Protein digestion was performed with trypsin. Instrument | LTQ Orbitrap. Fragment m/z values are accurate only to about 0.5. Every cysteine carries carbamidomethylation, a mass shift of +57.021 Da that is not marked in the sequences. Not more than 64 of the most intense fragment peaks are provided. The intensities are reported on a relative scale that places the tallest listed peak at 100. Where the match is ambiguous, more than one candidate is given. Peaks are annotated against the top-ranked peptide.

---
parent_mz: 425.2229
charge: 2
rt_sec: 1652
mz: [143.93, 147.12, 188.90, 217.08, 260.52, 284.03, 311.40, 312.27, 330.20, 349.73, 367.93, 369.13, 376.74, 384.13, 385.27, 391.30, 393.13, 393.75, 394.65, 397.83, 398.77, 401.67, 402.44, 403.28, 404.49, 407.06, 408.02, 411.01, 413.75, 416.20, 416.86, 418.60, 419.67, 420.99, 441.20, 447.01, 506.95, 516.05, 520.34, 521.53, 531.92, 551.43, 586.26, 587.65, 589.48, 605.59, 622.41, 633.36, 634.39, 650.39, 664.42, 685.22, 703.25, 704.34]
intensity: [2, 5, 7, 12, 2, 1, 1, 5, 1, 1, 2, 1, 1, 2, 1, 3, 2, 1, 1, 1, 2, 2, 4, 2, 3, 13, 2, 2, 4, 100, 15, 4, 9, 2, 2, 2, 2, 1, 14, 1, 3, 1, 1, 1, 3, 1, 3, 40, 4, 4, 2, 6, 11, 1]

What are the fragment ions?
147.12 is y1 +K, 391.30 is y3 +MI, 520.34 is y4 +E, 633.36 is y5 +L, 217.08 is b2 +DT, 703.25 is b6, 312.27 is b3-H2O, 416.20 is p-H2O++, 521.53 is y4 iso1, 634.39 is y5 iso1, 704.34 is b6 iso1

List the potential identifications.
DTLEMIK
Confidence: probable

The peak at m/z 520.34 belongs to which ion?
Ion: y4. m/z: 520.34. Corresponds to the last 4 residues (EMIK), charge 1+.

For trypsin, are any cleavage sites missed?
It has none.